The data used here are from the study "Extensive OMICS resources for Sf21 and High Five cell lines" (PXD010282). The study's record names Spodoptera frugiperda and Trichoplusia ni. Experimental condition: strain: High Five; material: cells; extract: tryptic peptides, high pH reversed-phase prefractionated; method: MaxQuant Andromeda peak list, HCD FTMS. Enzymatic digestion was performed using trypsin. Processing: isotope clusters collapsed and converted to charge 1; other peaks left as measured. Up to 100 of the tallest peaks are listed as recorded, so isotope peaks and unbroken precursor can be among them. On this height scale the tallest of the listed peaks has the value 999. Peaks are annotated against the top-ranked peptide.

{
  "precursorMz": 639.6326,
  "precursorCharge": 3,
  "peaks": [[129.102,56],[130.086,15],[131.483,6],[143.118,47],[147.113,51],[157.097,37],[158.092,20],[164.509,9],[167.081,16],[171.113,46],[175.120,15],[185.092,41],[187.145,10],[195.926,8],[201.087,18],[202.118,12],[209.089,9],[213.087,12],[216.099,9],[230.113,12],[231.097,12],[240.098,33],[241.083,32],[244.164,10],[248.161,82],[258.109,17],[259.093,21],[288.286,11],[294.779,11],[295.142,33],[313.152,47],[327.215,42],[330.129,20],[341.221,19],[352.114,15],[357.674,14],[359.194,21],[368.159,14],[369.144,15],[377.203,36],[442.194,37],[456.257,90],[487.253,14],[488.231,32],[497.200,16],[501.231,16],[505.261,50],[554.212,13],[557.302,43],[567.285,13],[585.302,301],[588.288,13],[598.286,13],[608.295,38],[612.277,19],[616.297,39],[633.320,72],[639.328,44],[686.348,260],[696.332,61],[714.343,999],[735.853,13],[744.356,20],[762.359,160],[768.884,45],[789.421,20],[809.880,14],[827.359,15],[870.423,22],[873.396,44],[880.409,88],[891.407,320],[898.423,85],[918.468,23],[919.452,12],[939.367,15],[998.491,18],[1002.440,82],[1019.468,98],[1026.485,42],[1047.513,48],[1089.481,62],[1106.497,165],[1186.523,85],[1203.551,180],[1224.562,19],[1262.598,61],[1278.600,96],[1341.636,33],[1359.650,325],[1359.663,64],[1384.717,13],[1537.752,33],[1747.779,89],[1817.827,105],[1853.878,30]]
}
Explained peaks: y1 +K = 147.11 | y2 +T = 248.16 | y3 +E = 377.20 | y4 +Q = 505.26 | y5 +Q = 633.32 | y6 +E = 762.36 | y7 +E = 891.41 | y8 +Q = 1019.47 | y9 +S = 1106.50 | y10 +P = 1203.55 | b3 +RVA = 327.22 | b4 +E = 456.26 | b5 +E = 585.30 | b6 +E = 714.34 | b6^2 = 357.67 | b8 +PS = 898.42 | b9 +Q = 1026.49 | y1-H2O = 129.10 | y1-NH3 = 130.09 | y3-H2O = 359.19 | y4-H2O = 487.25 | y4-NH3 = 488.23 | y5-NH3 = 616.30 | y6-H2O = 744.36 | y7-H2O = 873.40 | y8-NH3 = 1002.44 | y8-H2O^2 = 501.23 | y9-NH3 = 1089.48 | y10-NH3 = 1186.52 | b5-H2O = 567.29 | b6-H2O = 696.33 | b8-H2O = 880.41 | a5 = 557.30 | a6 = 686.35 | a9 = 998.49 | internal VA-CO = 143.12 | internal PS-CO = 157.10 | internal PS-H2O = 167.08 | internal VA = 171.11 | internal PS = 185.09 | internal AE = 201.09 | internal ET-H2O = 213.09 | internal SQ = 216.10 | internal QE-CO = 230.11 | internal ET = 231.10 | internal QE-H2O = 240.10 | internal EE-H2O = 241.08 | internal QE = 258.11 | internal EE = 259.09 | internal PSQ-H2O = 295.14 | internal PSQ = 313.15 | internal AEE = 330.13 | internal EPSQ = 442.19
Best match: RVAEEEPSQEEQQETK
Posterior probability: 0.99
Alternatives: -
PTMs: none
Formula: C77H125N23O34
Calculated mass: 1915.8759 Da
Error: +0.0 ppm
Backbone bonds with an ion: 13 of 15
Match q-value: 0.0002
Neutral mass: 1915.876 Da